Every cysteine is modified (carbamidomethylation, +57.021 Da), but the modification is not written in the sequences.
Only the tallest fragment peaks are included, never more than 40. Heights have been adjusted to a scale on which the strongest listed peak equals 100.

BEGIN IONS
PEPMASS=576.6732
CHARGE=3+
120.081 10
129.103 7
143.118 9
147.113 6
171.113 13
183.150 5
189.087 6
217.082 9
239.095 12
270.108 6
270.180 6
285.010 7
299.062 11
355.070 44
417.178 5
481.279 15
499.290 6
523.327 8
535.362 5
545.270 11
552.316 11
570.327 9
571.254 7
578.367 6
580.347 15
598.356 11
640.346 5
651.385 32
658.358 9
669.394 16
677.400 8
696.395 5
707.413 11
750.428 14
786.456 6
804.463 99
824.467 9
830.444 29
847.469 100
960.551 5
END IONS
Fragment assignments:
m/z 147.113: y1 +K
m/z 578.367: y4 +FK[Carbamyl]I
m/z 847.469: y7 +PGD
m/z 960.551: y8 +L
m/z 171.113: b2 +VA
m/z 270.180: b3 +V
m/z 598.356: b7
m/z 669.394: b8 +A
m/z 129.103: y1-H2O
m/z 830.444: y7-NH3
m/z 523.327: b6-H2O
m/z 580.347: b7-H2O
m/z 651.385: b8-H2O
m/z 143.118: a2
m/z 270.108: int PGD
m/z 417.178: int PGDF
m/z 120.081: imm F
Ranking:
1. VAVATVGAVLPGDFK[Carbamyl]IK - strong, 90%
Mods: carbamylation on K15
Monoisotopic mass: 1726.9982 Da
Share of listed intensity explained: 47%
Bond coverage: 8 of 16
Source protein: Phenylalanine--tRNA ligase beta subunit (pheT, A0A4Q2E862)
Position in protein: 90-106
Organism: Enterobacter cloacae
Stretches of unproven order: V1-A2, A4-G7, P11-D13, F14-I16

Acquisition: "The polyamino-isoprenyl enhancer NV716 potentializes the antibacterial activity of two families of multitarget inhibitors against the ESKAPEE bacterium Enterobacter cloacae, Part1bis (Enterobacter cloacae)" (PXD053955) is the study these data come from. Sample species: Enterobacter cloacae. Proteolysis: trypsin. Analysis was carried out on Q Exactive Plus. The software merged each recognised isotope cluster into one peak at charge 1.